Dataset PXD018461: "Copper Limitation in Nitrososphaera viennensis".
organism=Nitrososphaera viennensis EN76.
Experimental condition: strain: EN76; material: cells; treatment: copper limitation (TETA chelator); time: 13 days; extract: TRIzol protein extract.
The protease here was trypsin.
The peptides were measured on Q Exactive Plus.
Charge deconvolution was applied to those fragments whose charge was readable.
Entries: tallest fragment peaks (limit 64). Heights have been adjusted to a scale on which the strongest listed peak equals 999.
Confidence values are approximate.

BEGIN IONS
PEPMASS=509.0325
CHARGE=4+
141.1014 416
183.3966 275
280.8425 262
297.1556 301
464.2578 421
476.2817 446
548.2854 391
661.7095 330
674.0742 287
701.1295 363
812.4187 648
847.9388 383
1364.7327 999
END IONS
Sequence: IKPAGAMGAGIDKPFTFRR [tentative, 60%]
Precursor neutral mass: 2032.101 Da
Peak annotations: y(12) = 1364.7327, y(15)++ = 812.4187, y(7)++ = 476.2817, y(16)++ = 847.9388, int PAGA = 297.1556